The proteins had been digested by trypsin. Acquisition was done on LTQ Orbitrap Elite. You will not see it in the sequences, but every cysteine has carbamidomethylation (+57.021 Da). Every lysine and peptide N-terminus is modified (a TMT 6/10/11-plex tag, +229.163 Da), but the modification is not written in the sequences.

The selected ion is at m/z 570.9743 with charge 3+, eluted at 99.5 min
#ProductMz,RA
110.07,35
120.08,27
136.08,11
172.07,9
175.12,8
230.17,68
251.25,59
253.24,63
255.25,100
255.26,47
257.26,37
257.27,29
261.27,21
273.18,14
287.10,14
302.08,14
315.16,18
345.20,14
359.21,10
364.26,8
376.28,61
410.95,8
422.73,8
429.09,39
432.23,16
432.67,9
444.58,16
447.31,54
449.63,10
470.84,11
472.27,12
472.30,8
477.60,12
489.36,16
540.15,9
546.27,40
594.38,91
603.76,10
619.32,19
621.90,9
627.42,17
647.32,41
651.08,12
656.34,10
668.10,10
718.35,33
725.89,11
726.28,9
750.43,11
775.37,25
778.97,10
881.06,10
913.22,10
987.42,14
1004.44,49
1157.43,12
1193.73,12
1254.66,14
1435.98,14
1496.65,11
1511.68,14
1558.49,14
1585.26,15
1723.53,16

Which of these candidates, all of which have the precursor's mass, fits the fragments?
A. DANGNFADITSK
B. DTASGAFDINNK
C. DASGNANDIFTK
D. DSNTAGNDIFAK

Chosen: D (DSNTAGNDIFAK). b and y ions matched to peaks: 2 for A, 2 for B, 2 for C and 10 for D.

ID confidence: almost certain, 99%
Peak annotations: 376.28 y1 | 447.31 y2 | 594.38 y3 | 345.20 b1 | 432.23 b2 | 546.27 b3 | 647.32 b4 | 718.35 b5 | 775.37 b6 | 1004.44 b8 | 987.42 b8-NH3 | 619.32 a4 | 287.10 GND internal | 120.08 Imm-F | 230.17 whole tag